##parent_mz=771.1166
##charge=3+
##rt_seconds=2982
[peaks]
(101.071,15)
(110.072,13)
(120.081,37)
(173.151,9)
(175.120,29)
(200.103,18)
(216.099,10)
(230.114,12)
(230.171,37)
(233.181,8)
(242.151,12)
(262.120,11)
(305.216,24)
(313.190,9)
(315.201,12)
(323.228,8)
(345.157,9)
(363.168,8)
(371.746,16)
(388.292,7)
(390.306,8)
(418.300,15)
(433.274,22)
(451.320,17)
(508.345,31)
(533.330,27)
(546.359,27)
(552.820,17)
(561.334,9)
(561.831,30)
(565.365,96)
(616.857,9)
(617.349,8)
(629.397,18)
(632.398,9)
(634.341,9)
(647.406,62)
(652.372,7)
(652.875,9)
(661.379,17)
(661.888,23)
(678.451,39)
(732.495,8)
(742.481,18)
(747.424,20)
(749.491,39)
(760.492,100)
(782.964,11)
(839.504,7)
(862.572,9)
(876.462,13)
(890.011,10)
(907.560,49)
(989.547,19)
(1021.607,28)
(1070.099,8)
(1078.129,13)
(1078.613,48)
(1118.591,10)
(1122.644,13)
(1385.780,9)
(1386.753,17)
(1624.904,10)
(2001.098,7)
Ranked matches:
* [TMTpro]-LDVEK[TMTpro]ELELQISMR	99%
Formula: C89[13C]14H177N21[15N]4O31S
Theoretical neutral mass: 2310.3114 Da
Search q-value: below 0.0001
Protein match: Protein RUFY3 (Rufy3, Q9D394)
Location: 357-370
Residues the ladder does not order: E4-K5, Q10-M13
Peak assignments:
101.071: imm. Q
175.120: y1
305.216: whole tag
390.306: a1
418.300: b1
533.330: b2
632.398: b3
634.341: y5
661.888: b6^2+
747.424: y6
782.964: b8^2+
839.504: b9^2+
876.462: y7
890.011: y12^2+
989.547: y8
1118.591: y9

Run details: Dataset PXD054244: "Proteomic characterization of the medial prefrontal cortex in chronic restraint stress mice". Sample origin: Mus musculus. Recorded for this sample: material: medial prefrontal cortex. Digestion enzyme: trypsin. Run on Orbitrap Fusion Lumos.